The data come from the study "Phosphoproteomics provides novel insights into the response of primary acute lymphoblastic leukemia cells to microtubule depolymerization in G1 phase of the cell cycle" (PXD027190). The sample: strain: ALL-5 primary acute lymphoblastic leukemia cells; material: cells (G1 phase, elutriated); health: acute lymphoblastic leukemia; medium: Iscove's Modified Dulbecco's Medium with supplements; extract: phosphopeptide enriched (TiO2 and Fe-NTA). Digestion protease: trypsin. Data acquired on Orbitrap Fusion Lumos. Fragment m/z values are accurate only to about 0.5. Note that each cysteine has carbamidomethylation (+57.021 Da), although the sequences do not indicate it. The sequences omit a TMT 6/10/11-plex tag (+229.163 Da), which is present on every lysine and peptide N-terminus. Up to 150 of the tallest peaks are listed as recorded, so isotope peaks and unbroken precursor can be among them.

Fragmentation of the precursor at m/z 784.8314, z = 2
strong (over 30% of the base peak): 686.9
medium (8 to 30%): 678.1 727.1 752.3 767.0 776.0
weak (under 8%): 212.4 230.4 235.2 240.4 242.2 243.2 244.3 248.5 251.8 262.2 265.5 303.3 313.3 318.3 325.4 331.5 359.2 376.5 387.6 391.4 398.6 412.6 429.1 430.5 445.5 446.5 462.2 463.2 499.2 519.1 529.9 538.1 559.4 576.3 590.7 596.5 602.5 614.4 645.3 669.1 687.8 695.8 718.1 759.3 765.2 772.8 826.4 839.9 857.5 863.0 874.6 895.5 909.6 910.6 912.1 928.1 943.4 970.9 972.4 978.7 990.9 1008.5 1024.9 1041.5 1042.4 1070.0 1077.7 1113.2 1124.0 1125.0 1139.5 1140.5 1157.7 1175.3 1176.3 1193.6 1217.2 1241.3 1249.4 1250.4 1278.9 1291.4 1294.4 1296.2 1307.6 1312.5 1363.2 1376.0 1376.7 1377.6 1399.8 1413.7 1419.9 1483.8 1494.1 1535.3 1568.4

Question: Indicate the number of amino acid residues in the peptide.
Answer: The peptide has 11 residues.

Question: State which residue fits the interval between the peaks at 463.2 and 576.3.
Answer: Difference 113.1, in line with leucine or isoleucine (L/I) (residue mass 113.1).

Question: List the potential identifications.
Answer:
* TVS[Phospho]DNS[Phospho]LSNSR | fairly confident, 95%

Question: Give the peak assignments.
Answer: 430.5 -> b2, 463.2 -> y4, 499.2 -> b3-H3PO4, 576.3 -> y5, 614.4 -> b4-H3PO4, 759.3 -> y7-H3PO4, 776.0 -> prec-H2O(2+), 857.5 -> y7, 1008.5 -> b7-H3PO4